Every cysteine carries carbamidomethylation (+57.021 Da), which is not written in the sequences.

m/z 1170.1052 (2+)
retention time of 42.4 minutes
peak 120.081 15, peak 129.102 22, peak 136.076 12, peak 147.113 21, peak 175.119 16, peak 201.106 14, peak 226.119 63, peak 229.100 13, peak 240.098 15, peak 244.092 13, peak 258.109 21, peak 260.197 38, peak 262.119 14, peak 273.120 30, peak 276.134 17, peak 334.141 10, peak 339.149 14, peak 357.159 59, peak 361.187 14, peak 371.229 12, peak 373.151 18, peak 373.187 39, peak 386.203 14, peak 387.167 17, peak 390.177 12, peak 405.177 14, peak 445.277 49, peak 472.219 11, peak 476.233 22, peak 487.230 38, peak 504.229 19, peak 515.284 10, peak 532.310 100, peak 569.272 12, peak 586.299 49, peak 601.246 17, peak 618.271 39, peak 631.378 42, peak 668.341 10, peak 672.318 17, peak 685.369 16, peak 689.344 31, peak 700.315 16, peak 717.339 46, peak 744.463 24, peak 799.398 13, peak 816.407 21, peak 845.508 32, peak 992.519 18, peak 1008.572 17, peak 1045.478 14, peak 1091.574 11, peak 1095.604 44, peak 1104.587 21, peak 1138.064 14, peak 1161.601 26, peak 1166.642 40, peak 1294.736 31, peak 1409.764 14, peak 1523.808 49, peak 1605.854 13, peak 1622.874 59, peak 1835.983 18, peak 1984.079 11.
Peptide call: MPQFNVVNDKASYTLVSGQLK
Assignment confidence: 99%
Modifications: none
Elemental formula: C104H167N27O32S
Monoisotopic mass: 2338.1991 Da
Cleavages seen: 19 of 20
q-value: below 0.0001
Measured neutral mass: 2338.196 Da
Order not shown by the fragments: G18-Q19
Interpreted peaks:
mz,ion
120.081,imm(F)
129.102,y1-H2O
136.076,imm(Y)
147.113,y1
201.106,a2
226.119,int PQ
229.100,b2
260.197,y2
262.119,int FN
273.120,int SGQ
276.134,int QF
339.149,b3-H2O
357.159,b3
361.187,int FNV
371.229,y3-NH3
373.187,int PQF
386.203,int SGQL
390.177,int QFN
445.277,y4
476.233,a4
487.230,int PQFN
504.229,b4
515.284,y5-NH3
532.310,y5
586.299,int PQFNV
601.246,b5-NH3
618.271,b5
631.378,y6
685.369,int PQFNVV
689.344,a6
700.315,b6-NH3
717.339,b6
744.463,y7
816.407,b7
845.508,y8
1008.572,y9
1045.478,b9
1095.604,y10
1104.587,y20^2
1161.601,p-NH3^2
1166.642,y11
1294.736,y12
1409.764,y13
1523.808,y14
1605.854,y15-NH3
1622.874,y15
1835.983,y17

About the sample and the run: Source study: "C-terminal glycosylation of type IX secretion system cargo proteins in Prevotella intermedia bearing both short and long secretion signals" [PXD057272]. The sample under study is from Prevotella intermedia ATCC 25611 = DSM 20706. Proteolysis: trypsin. The instrument in this experiment was Orbitrap Fusion Lumos.